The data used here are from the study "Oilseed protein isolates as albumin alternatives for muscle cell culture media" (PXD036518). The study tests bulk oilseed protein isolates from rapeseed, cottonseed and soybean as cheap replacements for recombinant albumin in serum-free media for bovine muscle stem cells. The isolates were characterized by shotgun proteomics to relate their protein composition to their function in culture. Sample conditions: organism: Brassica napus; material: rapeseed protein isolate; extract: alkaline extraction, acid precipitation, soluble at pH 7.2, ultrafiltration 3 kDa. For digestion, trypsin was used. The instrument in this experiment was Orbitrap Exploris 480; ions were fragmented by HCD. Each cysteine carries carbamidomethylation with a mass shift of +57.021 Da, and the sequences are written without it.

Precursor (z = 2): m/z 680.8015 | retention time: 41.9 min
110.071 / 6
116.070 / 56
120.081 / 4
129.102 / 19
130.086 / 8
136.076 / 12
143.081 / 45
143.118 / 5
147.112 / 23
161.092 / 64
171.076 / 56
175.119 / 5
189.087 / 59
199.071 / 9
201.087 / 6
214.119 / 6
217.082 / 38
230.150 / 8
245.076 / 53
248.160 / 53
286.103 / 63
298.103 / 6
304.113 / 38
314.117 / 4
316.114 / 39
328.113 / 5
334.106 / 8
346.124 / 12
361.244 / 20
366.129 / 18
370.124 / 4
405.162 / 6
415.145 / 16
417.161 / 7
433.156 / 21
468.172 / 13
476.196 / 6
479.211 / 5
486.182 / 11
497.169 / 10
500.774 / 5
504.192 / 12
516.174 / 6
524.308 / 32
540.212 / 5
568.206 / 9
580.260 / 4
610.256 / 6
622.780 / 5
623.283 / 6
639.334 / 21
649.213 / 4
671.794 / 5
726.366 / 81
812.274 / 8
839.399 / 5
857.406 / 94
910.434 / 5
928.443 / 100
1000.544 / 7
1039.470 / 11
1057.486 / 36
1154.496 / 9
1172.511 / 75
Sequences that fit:
- STDEAMSDYITK	0.99
Molecular formula: C56H89N13O24S
Calculated monoisotopic mass: 1359.5864 Da
Share of listed intensity explained: 85%
Measured neutral mass: 1359.588 Da
Residues whose order the peaks leave open: S1-T2
Peak labels:
y(1): 147.112
y(2): 248.160
y(3): 361.244
y(4): 524.308
y(5): 639.334
y(6): 726.366
y(7): 857.406
y(8): 928.443
y(9): 1057.486
y(10): 1172.511
b(2): 189.087
b(3): 304.113
b(4): 433.156
b(5): 504.192
y(1)-18: 129.102
y(1)-17: 130.086
y(2)-18: 230.150
y(7)-18: 839.399
y(8)-18: 910.434
y(9)-18: 1039.470
y(10)-18: 1154.496
b(2)-18: 171.076
b(3)-18: 286.103
b(4)-18: 415.145
b(5)-18: 486.182
a(2): 161.092
a(4): 405.162
a(5): 476.196
p-18^2: 671.794
int TD-18: 199.071
int EA: 201.087
int TD: 217.082
int DE: 245.076
int DEA-18: 298.103
int DEA: 316.114
int TDE-18: 328.113
int MSD: 334.106
int TDE: 346.124
int SDY: 366.129
int TDEA: 417.161
int SDYI: 479.211
int MSDY: 497.169
immonium Y: 136.076